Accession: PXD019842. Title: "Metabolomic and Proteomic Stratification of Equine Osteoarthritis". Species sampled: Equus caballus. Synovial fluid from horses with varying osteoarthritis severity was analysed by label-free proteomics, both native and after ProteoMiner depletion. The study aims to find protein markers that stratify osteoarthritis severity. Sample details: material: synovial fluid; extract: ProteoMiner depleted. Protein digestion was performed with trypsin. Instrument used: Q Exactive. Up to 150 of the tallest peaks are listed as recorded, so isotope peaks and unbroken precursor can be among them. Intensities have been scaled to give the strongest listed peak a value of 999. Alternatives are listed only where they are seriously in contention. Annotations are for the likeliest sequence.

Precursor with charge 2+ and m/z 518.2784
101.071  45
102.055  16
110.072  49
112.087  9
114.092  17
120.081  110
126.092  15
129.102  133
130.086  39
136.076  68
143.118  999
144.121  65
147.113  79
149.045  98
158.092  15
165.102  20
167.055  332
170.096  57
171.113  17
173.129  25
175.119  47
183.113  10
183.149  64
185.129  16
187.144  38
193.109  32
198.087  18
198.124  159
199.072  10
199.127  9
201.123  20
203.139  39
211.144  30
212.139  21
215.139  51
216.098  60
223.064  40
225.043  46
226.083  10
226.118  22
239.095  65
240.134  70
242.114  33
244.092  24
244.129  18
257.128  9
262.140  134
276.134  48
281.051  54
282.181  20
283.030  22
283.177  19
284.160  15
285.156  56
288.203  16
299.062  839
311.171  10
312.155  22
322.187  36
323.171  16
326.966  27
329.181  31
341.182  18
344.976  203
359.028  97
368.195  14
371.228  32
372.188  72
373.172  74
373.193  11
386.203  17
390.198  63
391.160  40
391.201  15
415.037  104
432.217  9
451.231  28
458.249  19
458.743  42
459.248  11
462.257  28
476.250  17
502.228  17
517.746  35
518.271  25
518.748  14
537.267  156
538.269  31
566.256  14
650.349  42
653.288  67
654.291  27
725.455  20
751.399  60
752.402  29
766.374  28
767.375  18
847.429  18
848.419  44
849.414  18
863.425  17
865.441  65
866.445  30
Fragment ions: 147.113: y1 | 262.140: y2 | 390.198: y3 | 537.267: y4 | 650.349: y5 | 751.399: y6 | 865.441: y7 | 171.113: b1 | 285.156: b2 | 386.203: b3 | 129.102: y1-H2O | 130.086: y1-NH3 | 244.129: y2-H2O | 372.188: y3-H2O | 373.172: y3-NH3 | 847.429: y7-H2O | 848.419: y7-NH3 | 368.195: b3-H2O | 143.118: a1 | 311.171: NTL-H2O internal | 329.181: NTL internal | 391.160: FQD internal | 476.250: NTLF internal | 101.071: imm. Q | 120.081: imm. F | 144.121: a1 isotope | 373.193: y3-H2O isotope | 391.201: y3 isotope | 538.269: y4 isotope | 752.402: y6 isotope | 866.445: y7 isotope
Possible peptides:
#1 [Carbamidomethyl]-LNTLFQDK [probable, 90%]
PTMs: carbamidomethylation on the N-terminus
Molecular formula: C46H74N12O15
Monoisotopic mass: 1034.5397 Da
Precursor error: +2.5 ppm
Share of listed intensity explained: 41%
Bonds covered: 7 of 7
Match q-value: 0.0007
From protein: Apolipoprotein A-IV (APOA4, A0A5F5PEE6)
Protein positions: 58-65
Protein's organism: Equus caballus